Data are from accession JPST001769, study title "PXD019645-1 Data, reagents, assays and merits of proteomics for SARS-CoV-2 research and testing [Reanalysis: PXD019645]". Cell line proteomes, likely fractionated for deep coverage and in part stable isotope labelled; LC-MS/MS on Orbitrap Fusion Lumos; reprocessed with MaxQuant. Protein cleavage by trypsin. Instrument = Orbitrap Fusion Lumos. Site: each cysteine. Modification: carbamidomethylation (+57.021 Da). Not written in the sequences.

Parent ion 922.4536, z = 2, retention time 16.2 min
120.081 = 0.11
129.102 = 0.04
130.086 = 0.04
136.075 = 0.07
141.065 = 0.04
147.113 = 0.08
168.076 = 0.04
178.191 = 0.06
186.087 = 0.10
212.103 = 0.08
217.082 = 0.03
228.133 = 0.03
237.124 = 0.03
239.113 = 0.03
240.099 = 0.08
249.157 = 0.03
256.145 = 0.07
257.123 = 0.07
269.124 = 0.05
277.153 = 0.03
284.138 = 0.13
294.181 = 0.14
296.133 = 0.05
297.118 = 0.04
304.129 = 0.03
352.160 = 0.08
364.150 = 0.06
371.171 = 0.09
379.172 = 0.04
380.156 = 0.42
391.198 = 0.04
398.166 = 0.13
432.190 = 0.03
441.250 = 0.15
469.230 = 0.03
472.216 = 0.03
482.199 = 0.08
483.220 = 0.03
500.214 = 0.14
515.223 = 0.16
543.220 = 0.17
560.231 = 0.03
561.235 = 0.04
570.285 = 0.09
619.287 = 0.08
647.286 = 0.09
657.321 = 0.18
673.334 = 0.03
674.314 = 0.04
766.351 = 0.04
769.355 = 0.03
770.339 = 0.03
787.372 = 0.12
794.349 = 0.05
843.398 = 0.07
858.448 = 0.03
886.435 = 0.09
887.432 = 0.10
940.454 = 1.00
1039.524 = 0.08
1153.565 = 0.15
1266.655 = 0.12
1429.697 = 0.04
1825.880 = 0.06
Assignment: QGAGTYLNVPWSEFFK (99%)
Modifications: none
Molecular formula: C88H122N20O24
Calculated mass: 1842.8941 Da
Bonds covered: 13 of 15
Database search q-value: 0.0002
Fragment ions: [(940.454, "y7"), (657.321, "y5"), (1153.565, "y9"), (441.250, "y3"), (294.181, "y2"), (500.214, "int(PWSE)"), (284.138, "int(PW)"), (398.166, "b5-NH3"), (787.372, "b8-H2O"), (1266.655, "y10"), (120.081, "Imm-F"), (887.432, "b9-NH3"), (186.087, "b2"), (371.171, "int(PWS)"), (570.285, "y4"), (886.435, "b9-H2O"), (147.113, "y1"), (1039.524, "y8"), (240.099, "b3-NH3"), (256.145, "int(PW-CO)"), (257.123, "b3"), (843.398, "y6"), (136.075, "Imm-Y"), (364.150, "int(SEF)"), (296.133, "b4-H2O"), (794.349, "int(PWSEFF)"), (168.076, "b2-H2O"), (130.086, "y1-NH3"), (1429.697, "y11"), (561.235, "b6-NH3"), (129.102, "y1-H2O"), (297.118, "b4-NH3"), (391.198, "int(YLN)"), (674.314, "b7-NH3"), (673.334, "b7-H2O"), (239.113, "b3-H2O"), (277.153, "y2-NH3"), (228.133, "int(LN)"), (217.082, "int(SE)")]